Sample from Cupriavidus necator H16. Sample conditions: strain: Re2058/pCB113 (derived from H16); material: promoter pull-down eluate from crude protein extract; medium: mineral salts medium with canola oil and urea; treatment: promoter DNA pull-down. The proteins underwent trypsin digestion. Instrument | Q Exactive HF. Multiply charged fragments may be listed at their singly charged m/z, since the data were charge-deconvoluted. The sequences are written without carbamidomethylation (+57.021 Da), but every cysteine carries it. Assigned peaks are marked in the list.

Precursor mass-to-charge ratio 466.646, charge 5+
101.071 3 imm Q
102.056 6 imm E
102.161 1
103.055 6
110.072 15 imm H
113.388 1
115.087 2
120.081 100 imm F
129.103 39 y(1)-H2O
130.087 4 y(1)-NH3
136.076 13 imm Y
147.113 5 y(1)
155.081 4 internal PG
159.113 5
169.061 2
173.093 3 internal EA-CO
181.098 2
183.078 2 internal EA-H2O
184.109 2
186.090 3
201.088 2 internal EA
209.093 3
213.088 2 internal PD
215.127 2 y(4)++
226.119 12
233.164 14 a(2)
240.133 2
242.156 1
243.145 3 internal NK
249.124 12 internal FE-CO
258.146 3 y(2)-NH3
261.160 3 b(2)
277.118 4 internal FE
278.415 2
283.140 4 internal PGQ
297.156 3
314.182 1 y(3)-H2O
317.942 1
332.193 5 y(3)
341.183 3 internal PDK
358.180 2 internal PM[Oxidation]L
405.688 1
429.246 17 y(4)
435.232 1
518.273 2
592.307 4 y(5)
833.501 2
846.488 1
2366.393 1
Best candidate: IFEANKPM[Oxidation]LSHPDKIYPGQK
Reliability: 90%
Modifications: oxidation on M8 | Formula: C106H165N27O30S | Bond coverage: 5 of 19 | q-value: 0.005 | Species: Cupriavidus necator | Order taken from the database: I1-F2, E3-I15, G18-Q19